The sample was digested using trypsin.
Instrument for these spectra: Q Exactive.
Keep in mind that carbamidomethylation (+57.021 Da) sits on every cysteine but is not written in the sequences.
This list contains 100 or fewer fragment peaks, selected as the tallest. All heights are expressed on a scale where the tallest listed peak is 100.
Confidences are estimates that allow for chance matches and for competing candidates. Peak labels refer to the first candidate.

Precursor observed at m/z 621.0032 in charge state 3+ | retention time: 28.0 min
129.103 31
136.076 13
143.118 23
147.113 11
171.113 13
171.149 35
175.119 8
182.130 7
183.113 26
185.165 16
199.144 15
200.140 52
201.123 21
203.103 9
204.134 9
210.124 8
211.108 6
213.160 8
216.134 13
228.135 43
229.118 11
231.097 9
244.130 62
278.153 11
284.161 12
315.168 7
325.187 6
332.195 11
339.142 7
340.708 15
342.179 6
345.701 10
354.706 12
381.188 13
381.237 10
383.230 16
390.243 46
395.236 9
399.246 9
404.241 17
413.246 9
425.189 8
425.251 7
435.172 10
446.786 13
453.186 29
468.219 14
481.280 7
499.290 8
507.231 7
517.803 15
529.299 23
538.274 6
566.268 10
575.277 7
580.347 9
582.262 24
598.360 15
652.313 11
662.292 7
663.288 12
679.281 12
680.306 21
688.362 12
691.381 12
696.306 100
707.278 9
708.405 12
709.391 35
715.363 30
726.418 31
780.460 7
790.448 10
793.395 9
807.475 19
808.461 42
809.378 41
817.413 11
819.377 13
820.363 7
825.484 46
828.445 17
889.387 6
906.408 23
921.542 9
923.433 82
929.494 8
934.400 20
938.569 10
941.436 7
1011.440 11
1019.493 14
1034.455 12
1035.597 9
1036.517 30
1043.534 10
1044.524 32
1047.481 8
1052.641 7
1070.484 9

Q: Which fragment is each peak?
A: 696.306 is y6, 923.433 is y8, 244.130 is y2, 200.140 is a2, 825.484 is b8, 228.135 is b2, 808.461 is b8-17, 171.149 is internal-VV-28, 709.391 is b7-17, 726.418 is b7, 1036.517 is y9, 453.186 is internal-NNSH, 582.262 is y5, 906.408 is y8-17, 807.475 is b8-18, 404.241 is b8-18^2, 383.230 is internal-PSVV, 185.165 is internal-VI-28, 199.144 is internal-VV, 517.803 is b10-18^2, 468.219 is y4, 1019.493 is y9-17, 381.188 is y3, 216.134 is internal-SK, 679.281 is y6-17, 284.161 is internal-PSV, 708.405 is b7-18, 354.706 is b7-18^2, 938.569 is b9, 921.542 is b9-17, 1035.597 is b10-17, 413.246 is b8^2, 210.124 is b2-18, 213.160 is internal-VI, 339.142 is internal-NSH, 315.168 is b3, 425.251 is b4-18, 342.179 is internal-NIN, 211.108 is b2-17

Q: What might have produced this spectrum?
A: QVSKPSVVININNSHPQ 99%

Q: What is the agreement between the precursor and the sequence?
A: By calculation the m/z is 621.0024, which means an error of +1.3 ppm.

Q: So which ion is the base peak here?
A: Identity of m/z 696.306: y6 - the last 6 residues (NNSHPQ), charge 1+.

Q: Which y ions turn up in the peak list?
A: y2, y3, y4, y5, y6, y8 and y9.

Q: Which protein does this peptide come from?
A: NADH-quinone oxidoreductase subunit A (nuoA, Q7N2I7), residues 133 to 149.